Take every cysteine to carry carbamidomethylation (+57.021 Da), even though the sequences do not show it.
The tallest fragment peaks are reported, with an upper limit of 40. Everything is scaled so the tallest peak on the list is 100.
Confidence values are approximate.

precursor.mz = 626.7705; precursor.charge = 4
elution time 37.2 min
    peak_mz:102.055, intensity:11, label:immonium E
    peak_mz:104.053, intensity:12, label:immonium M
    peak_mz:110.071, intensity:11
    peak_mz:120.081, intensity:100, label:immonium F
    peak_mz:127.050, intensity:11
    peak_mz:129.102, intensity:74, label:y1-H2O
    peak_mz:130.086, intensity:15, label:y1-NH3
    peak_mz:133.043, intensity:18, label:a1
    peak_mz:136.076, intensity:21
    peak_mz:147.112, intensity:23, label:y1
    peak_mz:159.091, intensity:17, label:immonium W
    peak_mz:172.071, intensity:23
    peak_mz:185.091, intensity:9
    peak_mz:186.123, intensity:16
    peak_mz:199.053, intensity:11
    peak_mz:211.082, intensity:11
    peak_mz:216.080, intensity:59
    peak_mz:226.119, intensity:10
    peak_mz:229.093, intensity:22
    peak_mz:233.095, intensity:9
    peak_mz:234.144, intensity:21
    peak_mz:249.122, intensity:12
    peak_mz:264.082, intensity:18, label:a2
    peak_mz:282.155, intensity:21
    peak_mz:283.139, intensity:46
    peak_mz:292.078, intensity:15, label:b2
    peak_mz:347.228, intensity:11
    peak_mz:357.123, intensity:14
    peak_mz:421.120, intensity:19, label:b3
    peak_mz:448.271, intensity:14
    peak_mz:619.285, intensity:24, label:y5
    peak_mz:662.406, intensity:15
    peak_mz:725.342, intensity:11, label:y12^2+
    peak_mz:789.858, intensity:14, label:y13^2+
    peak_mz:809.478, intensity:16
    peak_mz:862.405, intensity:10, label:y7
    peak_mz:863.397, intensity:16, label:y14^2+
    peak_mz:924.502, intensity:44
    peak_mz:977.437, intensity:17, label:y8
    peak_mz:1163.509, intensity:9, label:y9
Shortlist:
- CMEMNLFETGKWN[+0.9840]DKPCSQK, 99%
Mods: deamidation on N13 | Calculated mass: 2503.0640 Da | Mass error: -4.4 ppm | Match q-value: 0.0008 | Precursor neutral mass: 2503.053 Da | Order not fixed by the main ion series: C1-M2, M4-L6, T9-K11, D14-K15, P16-Q19

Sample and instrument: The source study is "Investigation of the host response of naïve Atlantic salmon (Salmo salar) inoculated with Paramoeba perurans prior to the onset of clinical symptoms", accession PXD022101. The sample analysed here came from Salmo salar. Protein cleavage by trypsin. Instrument: Q Exactive (fragmentation by HCD).